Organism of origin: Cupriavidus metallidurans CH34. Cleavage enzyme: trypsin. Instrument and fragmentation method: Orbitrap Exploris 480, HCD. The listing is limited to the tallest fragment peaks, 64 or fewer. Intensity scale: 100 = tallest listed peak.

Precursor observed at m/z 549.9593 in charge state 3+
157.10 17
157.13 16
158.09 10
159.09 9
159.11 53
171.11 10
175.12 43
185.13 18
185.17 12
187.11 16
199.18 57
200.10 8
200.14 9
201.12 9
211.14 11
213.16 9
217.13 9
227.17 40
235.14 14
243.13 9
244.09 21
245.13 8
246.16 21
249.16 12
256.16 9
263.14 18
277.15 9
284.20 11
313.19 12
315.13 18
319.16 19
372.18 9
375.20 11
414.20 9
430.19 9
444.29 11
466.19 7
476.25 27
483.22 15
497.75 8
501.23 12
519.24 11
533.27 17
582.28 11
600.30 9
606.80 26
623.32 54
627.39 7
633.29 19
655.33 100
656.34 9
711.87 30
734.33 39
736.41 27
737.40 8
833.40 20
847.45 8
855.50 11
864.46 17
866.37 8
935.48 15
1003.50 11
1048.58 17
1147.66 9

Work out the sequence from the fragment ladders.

The precursor ion (m/z 549.9593, charge 3+) has a neutral mass of 1646.856 Da.

Reading the y ions from the C-terminus, with water plus a proton (19.018) as the start:
y1 175.12: +156.10 = R
y2 246.16: +71.04 = A
y3 375.20: +129.04 = E
y4 476.25: +101.05 = T
y5 623.32: +147.07 = F
y6 736.41: +113.09 = L/I
y7 864.46: +128.05 = Q
y8 935.48: +71.02 = A
y9 1048.58: +113.10 = L/I
y10 1147.66: +99.08 = V
Delta (MH+ - last y): 500.20 = an unassigned stretch

Beginning at a proton (1.007), read the b ions from the N-terminus:
b2 187.11: +186.10 = perhaps S + V (order unknown)
b4 430.19: +243.08 = perhaps D + Q, or E + N (order unknown)
b5 501.23: +71.04 = A
b6 600.30: +99.07 = V

What the steps support is [186.10 Da][243.08 Da]AVLAQLFTEAR; they leave the rest open. L stands for leucine or isoleucine, which have the same mass.

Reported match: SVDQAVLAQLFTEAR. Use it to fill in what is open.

SV weighs 186.100, for the gap of 186.10.
DQ weighs 243.086, for the gap of 243.08.
Its calculated mass is 1646.863 Da, and the precursor gives 1646.856.

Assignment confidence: secure
Ions assigned: [(158.09, "y1-NH3"), (159.11, "a2"), (175.12, "y1"), (187.11, "b2"), (246.16, "y2"), (284.20, "int. AVL"), (313.19, "int. LAQ"), (315.13, "int. DQA"), (375.20, "y3"), (414.20, "int. VDQA"), (430.19, "b4"), (476.25, "y4"), (483.22, "b5-H2O"), (501.23, "b5"), (582.28, "b6-H2O"), (600.30, "b6"), (623.32, "y5"), (736.41, "y6"), (847.45, "y7-NH3"), (864.46, "y7"), (935.48, "y8"), (1048.58, "y9"), (1147.66, "y10")]